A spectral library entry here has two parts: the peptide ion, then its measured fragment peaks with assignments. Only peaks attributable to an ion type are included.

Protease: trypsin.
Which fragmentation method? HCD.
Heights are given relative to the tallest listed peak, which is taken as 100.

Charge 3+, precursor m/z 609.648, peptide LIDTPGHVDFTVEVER
1384.692: 7 y12 | 1287.630: 12 y11 | 1230.611: 5 y10 | 1093.549: 55 y9 | 994.482: 75 y8 | 879.460: 31 y7 | 800.887: 21 y14 2+ | 791.883: 22 y14-H2O 2+ | 743.364: 21 y13 2+ | 732.387: 12 y6 |
692.846: 86 y12 2+ | 644.324: 6 y11 2+ | 631.340: 20 y5 | 615.807: 32 y10 2+ | 607.292: 4 y10-NH3 2+ | 532.271: 5 y4 | 506.235: 6 internal PGHVD | 403.230: 12 y3 | 391.208: 6 internal PGHV | 352.162: 3 internal HVD |
342.203: 4 b3 | 292.140: 20 internal PGH | 237.135: 5 internal HV | 229.118: 5 internal ID | 227.175: 17 b2 | 209.139: 5 internal HV-CO | 201.123: 17 internal TV | 199.180: 100 a2 | 195.087: 6 internal GH | 183.113: 5 internal TV-H2O |
175.119: 22 y1 | 167.093: 5 internal GH-CO
Est. probability: 85%
Close rivals: IIDTPGHVDFTVEVER (15%)